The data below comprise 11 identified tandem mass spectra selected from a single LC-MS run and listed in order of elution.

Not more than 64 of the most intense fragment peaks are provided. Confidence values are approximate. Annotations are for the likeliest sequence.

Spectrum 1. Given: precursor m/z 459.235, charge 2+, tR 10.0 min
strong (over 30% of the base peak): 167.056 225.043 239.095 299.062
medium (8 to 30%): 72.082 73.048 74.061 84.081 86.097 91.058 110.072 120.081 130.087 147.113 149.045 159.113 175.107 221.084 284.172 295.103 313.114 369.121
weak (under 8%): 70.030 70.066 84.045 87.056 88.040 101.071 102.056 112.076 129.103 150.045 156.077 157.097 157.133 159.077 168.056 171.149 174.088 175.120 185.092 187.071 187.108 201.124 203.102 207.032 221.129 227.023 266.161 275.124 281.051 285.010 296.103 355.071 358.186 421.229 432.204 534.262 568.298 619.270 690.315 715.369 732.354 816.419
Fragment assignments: 147.113 -> y1; 284.172 -> y2; 421.229 -> y3; 568.298 -> y4; 715.369 -> y5; 358.186 -> y5^2+; 816.419 -> y6; 203.102 -> b2; 129.103 -> y1-H2O; 130.087 -> y1-NH3; 266.161 -> y2-H2O; 185.092 -> b2-H2O; 74.061 -> a1; 175.107 -> a2; 84.081 -> immonium K-NH3; 110.072 -> immonium H; 120.081 -> immonium F
Proposed sequence: TTFFHHK
P(correct): 99%
Calculated mass: 916.4555 Da; Backbone bonds with an ion: 6 of 6

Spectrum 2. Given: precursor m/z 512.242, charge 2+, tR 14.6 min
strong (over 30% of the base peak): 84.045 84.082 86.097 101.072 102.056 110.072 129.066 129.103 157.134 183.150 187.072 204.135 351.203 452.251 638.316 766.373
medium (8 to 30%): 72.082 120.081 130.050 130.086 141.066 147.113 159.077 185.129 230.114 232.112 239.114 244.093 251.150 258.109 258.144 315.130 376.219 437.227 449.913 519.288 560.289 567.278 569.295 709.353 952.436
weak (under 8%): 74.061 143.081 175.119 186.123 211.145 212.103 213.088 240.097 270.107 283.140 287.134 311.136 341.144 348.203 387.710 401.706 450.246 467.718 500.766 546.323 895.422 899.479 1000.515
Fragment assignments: 147.113 -> y1; 204.135 -> y2; 351.203 -> y3; 452.251 -> y4; 567.278 -> y5; 638.316 -> y6; 709.353 -> y7; 766.373 -> y8; 895.422 -> y9; 952.436 -> y10; 129.066 -> b2; 258.109 -> b3; 315.130 -> b4; 129.103 -> y1-H2O; 130.086 -> y1-NH3; 186.123 -> y2-H2O; 467.718 -> y10-H2O^2+; 240.097 -> b3-H2O; 101.072 -> a2; 230.114 -> a3; 287.134 -> a4; 244.093 -> int GEG; 74.061 -> immonium T; 84.045 -> immonium E-H2O; 84.082 -> immonium K-NH3; 102.056 -> immonium E; 120.081 -> immonium F
Proposed sequence: AGEGAADTFGK
P(correct): 99%
Calculated mass: 1022.4669 Da; Backbone bonds with an ion: 10 of 10

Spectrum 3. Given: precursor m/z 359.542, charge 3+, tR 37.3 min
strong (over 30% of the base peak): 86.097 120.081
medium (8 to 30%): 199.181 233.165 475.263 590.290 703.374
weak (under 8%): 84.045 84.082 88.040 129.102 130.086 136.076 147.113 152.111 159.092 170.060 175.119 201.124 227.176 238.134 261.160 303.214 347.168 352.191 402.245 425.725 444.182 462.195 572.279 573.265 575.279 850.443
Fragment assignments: 147.113 -> y1; 303.214 -> y2; 152.111 -> y2^2+; 475.263 -> y4; 238.134 -> y4^2+; 590.290 -> y5; 703.374 -> y6; 352.191 -> y6^2+; 850.443 -> y7; 425.725 -> y7^2+; 227.176 -> b2; 129.102 -> y1-H2O; 130.086 -> y1-NH3; 572.279 -> y5-H2O; 573.265 -> y5-NH3; 199.181 -> a2; 233.165 -> int LF-CO; 261.160 -> int LF; 444.182 -> int DGDR; 84.082 -> immonium K-NH3; 86.097 -> immonium L/I; 88.040 -> immonium D; 120.081 -> immonium F
Proposed sequence: LLFIDGDRK
P(correct): 99%
Calculated mass: 1075.6026 Da; Backbone bonds with an ion: 6 of 8

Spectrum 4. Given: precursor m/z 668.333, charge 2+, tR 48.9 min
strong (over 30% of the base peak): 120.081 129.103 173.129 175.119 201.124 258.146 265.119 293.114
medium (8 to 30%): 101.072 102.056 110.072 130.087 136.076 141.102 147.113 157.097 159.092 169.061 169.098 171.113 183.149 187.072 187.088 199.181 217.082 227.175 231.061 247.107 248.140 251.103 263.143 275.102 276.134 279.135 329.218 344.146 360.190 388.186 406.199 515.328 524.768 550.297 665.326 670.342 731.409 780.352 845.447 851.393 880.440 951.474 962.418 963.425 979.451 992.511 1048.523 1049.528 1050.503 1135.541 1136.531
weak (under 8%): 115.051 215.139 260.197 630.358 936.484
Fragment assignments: 175.119 -> y1; 550.297 -> y4; 665.326 -> y5; 780.352 -> y6; 851.393 -> y7; 979.451 -> y8; 1135.541 -> y10; 201.124 -> b2; 258.146 -> b3; 962.418 -> y8-NH3; 173.129 -> a2; 101.072 -> immonium Q; 120.081 -> immonium F; 963.425 -> y8-NH3 iso1
Proposed sequence: SIGVQADDFLDR
P(correct): 99%
Calculated mass: 1334.6466 Da; Backbone bonds with an ion: 8 of 11

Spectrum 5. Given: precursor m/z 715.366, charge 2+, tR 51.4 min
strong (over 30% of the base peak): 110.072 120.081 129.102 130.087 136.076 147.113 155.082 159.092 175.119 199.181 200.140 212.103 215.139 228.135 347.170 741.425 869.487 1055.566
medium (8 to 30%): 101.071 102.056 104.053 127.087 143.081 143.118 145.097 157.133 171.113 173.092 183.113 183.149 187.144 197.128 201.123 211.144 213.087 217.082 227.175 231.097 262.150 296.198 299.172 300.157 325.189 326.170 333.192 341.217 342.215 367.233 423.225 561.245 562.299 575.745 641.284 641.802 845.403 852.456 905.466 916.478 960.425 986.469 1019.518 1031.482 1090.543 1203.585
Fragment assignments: 147.113 -> y1; 423.225 -> y3; 845.403 -> y7; 960.425 -> y8; 227.175 -> b2; 129.102 -> y1-H2O; 130.087 -> y1-NH3; 199.181 -> a2; 102.056 -> immonium E; 120.081 -> immonium F; 136.076 -> immonium Y
Proposed sequence: LLTAADASTYFEK
P(correct): 99%
Calculated mass: 1428.7137 Da; Backbone bonds with an ion: 5 of 12
Probably mixed in: LNLANTEITQWK (2+), giving 228.135 -> b2; 333.192 -> y2; 341.217 -> b3; 562.299 -> y4; 905.466 -> y7; 1019.518 -> y8

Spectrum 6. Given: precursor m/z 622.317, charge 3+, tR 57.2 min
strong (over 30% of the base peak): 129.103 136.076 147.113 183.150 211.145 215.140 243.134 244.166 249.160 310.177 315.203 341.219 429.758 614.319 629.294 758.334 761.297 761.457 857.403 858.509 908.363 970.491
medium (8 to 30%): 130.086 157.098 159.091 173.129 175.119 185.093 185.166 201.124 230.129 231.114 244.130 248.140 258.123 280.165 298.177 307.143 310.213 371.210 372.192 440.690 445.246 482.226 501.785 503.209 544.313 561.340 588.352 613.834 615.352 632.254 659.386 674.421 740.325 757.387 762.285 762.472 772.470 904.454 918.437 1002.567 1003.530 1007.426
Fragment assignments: 147.113 -> y1; 244.166 -> y2; 315.203 -> y3; 561.340 -> y5; 674.421 -> y6; 761.457 -> y7; 858.509 -> y8; 429.758 -> y8^2+; 904.454 -> y16^2+; 503.209 -> b5; 632.254 -> b6; 761.297 -> b7; 908.363 -> b8; 1007.426 -> b9; 129.103 -> y1-H2O; 130.086 -> y1-NH3; 298.177 -> y3-NH3; 544.313 -> y5-NH3; 445.246 -> int PSLF; 615.352 -> int PSLFVA
Proposed sequence: GSDDKEEFVPSLFVAPK
P(correct): 99%
Calculated mass: 1863.9254 Da; Backbone bonds with an ion: 12 of 16

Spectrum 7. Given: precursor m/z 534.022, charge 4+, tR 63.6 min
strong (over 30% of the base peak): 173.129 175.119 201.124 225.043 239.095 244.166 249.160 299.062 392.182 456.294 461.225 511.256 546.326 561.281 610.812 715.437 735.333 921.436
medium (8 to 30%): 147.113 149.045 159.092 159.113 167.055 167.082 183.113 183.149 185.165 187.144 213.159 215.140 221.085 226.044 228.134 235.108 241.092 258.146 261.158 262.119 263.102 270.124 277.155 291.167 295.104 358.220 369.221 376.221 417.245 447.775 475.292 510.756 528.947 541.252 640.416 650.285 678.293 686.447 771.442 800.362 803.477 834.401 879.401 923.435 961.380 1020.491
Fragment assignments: 147.113 -> y1; 244.166 -> y2; 541.252 -> y4; 735.333 -> y6; 834.401 -> y7; 921.436 -> y8; 461.225 -> y8^2+; 1020.491 -> y9; 510.756 -> y9^2+; 561.281 -> y10^2+; 610.812 -> y11^2+; 277.155 -> b2; 392.182 -> b3; 800.362 -> b7; 249.160 -> a2; 228.134 -> int GGI; 262.119 -> int FGG
Proposed sequence: YLDFFGGIVTVSVGHC(cam)HPK
P(correct): 99%
Calculated mass: 2132.0513 Da; Backbone bonds with an ion: 12 of 18

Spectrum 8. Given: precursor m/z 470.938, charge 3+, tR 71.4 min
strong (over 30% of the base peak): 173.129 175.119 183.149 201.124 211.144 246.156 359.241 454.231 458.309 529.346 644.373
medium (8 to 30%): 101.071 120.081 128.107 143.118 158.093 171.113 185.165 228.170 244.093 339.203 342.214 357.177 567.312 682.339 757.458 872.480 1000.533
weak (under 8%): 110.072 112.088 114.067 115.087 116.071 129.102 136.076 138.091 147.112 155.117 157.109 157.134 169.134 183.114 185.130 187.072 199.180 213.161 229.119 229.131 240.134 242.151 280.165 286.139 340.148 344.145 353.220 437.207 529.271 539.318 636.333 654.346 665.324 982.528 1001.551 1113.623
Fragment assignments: 175.119 -> y1; 246.156 -> y2; 359.241 -> y3; 458.309 -> y4; 529.346 -> y5; 644.373 -> y6; 757.458 -> y7; 872.480 -> y8; 1113.623 -> y10; 201.124 -> b2; 539.318 -> b5; 654.346 -> b6; 157.109 -> y1-H2O; 158.093 -> y1-NH3; 229.131 -> y2-NH3; 342.214 -> y3-NH3; 982.528 -> y9-H2O; 183.114 -> b2-H2O; 280.165 -> b3-H2O; 636.333 -> b6-H2O; 173.129 -> a2; 143.118 -> int AV-CO; 157.134 -> int LA-CO; 171.113 -> int AV; 183.149 -> int PL-CO; 185.130 -> int LA; 185.165 -> int VL-CO; 187.072 -> int DA; 211.144 -> int PL; 213.161 -> int VL; 229.119 -> int DL; 242.151 -> int LQ; 244.093 -> int QD; 286.139 -> int DAV; 339.203 -> int PLQ; 344.145 -> int DLD; 357.177 -> int LQD; 454.231 -> int PLQD; 567.312 -> int PLQDL; 682.339 -> int PLQDLD; 101.071 -> immonium Q; 112.088 -> immonium R-NH3
Proposed sequence: VTPLQDLDAVLAR
P(correct): 99%
Calculated mass: 1409.7878 Da; Backbone bonds with an ion: 10 of 12

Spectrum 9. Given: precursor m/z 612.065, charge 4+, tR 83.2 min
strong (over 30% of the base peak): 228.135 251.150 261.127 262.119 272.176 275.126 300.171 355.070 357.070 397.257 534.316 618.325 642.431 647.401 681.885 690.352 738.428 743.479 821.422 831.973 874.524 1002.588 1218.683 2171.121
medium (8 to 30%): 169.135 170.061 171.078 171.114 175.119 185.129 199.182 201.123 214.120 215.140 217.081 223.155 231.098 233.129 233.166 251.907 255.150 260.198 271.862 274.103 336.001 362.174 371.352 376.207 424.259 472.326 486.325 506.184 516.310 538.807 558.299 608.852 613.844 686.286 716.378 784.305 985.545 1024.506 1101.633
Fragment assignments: 260.198 -> y2; 397.257 -> y3; 534.316 -> y4; 647.401 -> y5; 874.524 -> y7; 1002.588 -> y8; 1101.633 -> y9; 681.885 -> y11^2+; 738.428 -> y12^2+; 217.081 -> b2; 274.103 -> b3; 784.305 -> b7; 985.545 -> y8-NH3; 506.184 -> b5-H2O
Proposed sequence: TDGYSPYWIFNVQNILHHLK
P(correct): 99%
Calculated mass: 2444.2277 Da; Backbone bonds with an ion: 12 of 19

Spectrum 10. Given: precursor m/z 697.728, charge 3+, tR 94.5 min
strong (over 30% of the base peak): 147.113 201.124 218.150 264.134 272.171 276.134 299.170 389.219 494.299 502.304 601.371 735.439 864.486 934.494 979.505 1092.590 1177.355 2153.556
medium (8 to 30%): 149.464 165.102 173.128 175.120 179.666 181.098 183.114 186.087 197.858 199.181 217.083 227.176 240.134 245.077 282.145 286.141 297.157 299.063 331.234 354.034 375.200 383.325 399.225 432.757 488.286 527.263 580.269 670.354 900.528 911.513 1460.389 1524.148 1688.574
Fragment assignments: 147.113 -> y1; 218.150 -> y2; 331.234 -> y3; 494.299 -> y4; 735.439 -> y6; 864.486 -> y7; 979.505 -> y8; 1092.590 -> y9; 276.134 -> b2; 389.219 -> b3; 502.304 -> b4; 601.371 -> b5; 900.528 -> b8; 201.124 -> y2-NH3; 199.181 -> int IL-CO; 217.083 -> int DE-CO; 227.176 -> int IL; 245.077 -> int DE; 399.225 -> int VPTT
Proposed sequence: FQILVPTTVLDELQYIAK
P(correct): 99%
Calculated mass: 2090.1663 Da; Backbone bonds with an ion: 13 of 17

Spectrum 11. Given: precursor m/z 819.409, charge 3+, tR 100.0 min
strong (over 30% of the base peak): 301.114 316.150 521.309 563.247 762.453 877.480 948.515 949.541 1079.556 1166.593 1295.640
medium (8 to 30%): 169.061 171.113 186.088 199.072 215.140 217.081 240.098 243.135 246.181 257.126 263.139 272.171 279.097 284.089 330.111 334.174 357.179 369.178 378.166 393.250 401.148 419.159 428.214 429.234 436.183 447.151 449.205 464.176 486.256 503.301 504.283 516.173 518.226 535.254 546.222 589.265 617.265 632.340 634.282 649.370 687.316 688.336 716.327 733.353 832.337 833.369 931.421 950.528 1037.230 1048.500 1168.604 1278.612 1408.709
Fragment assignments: 246.181 -> y2; 393.250 -> y3; 521.309 -> y4; 649.370 -> y5; 762.453 -> y6; 877.480 -> y7; 948.515 -> y8; 1079.556 -> y9; 1166.593 -> y10; 1295.640 -> y11; 1408.709 -> y12; 186.088 -> b2; 301.114 -> b3; 464.176 -> b4; 563.247 -> b5; 634.282 -> b6; 733.353 -> b7; 1048.500 -> b10; 503.301 -> y4-H2O; 504.283 -> y4-NH3; 632.340 -> y5-NH3; 1278.612 -> y11-NH3; 169.061 -> b2-NH3; 284.089 -> b3-NH3; 447.151 -> b4-NH3; 546.222 -> b5-NH3; 716.327 -> b7-NH3; 931.421 -> b9-H2O; 436.183 -> a4; 535.254 -> a5; 171.113 -> int VA; 199.072 -> int SE-H2O; 215.140 -> int IE-CO; 217.081 -> int SE; 243.135 -> int IE; 257.126 -> int QQ; 263.139 -> int YV; 279.097 -> int DY; 316.150 -> int VSE; 334.174 -> int YVA; 357.179 -> int DLQ; 378.166 -> int DYV; 419.159 -> int ESMA; 428.214 -> int ADLQ; 429.234 -> int SEVI; 449.205 -> int DYVA
Proposed sequence: ANDYVAVSEVIESMADLQQFVK
P(correct): 99%
Calculated mass: 2455.1941 Da; Backbone bonds with an ion: 17 of 21

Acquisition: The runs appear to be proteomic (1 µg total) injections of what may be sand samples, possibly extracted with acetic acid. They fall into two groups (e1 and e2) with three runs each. Digested with trypsin. Ions fragmented via HCD.